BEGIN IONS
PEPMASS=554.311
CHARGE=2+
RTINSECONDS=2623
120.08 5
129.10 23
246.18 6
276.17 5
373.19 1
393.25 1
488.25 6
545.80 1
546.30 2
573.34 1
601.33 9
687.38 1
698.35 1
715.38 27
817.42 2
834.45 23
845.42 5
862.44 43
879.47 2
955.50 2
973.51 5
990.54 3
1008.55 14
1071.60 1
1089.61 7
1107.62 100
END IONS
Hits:
#1 RTTEINFKV: 99%
Modifications: none
Elemental formula: C49H82N14O15
Calculated mass: 1106.6084 Da
Bond coverage: 5 of 8
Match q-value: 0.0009
Neutral mass: 1106.607 Da
Residues the ladder does not order: R1-E4
Ion assignments:
y(2)	246.18
y(3)	393.25
b(4)	488.25
b(5)	601.33
b(6)	715.38
b(7)	862.44
b(8)	990.54
b(6)-NH3	698.35
b(7)-NH3	845.42
b(8)-NH3	973.51
a(5)	573.34
a(6)	687.38
a(7)	834.45
prec-NH3 2+	545.80
prec	1107.62
Imm-F	120.08

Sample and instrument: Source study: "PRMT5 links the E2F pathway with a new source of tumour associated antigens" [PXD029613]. Sample from Homo sapiens. Conditions of this sample: strain: HCT116; material: colon cancer cells. Protease digestion: not performed. Run on Orbitrap Fusion Lumos.